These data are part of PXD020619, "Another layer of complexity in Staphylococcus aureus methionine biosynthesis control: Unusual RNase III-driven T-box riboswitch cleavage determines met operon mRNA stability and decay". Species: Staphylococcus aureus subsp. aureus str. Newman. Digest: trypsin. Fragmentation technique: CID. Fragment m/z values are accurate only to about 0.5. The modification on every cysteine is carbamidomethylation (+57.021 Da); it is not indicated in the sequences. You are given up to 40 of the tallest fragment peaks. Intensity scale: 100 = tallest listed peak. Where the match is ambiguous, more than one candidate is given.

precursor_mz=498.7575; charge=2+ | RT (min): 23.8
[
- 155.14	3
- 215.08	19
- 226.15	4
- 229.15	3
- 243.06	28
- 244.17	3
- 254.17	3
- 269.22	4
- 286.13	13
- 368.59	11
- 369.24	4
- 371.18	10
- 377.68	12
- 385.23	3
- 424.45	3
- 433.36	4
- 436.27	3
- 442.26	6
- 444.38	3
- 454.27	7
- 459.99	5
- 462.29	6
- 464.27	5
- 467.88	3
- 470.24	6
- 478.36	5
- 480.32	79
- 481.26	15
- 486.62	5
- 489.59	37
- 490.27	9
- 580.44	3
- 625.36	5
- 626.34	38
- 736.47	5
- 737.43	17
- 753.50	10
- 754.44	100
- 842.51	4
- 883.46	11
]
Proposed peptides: {"IEQGDEVAK(+8.01)": "99%"}
PTMs: a heavy SILAC label on K9 | Chemical formula: C35[13C]6H69N9[15N]2O17 | Calculated monoisotopic mass: 995.5015 Da | Share of listed intensity explained: 59% | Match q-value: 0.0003 | Residues whose order the peaks leave open: G4-D5, E6-V7
Labelled peaks: 155.14 = y1 +K(+8.01), 226.15 = y2 +A, 454.27 = y4 +EV, 626.34 = y6 +GD, 754.44 = y7 +Q, 377.68 = y7(2+), 883.46 = y8 +E, 442.26 = y8(2+), 243.06 = b2 +IE, 371.18 = b3 +Q, 842.51 = b8, 436.27 = y4-18, 736.47 = y7-18, 737.43 = y7-17, 215.08 = a2, 489.59 = precursor-18(2+)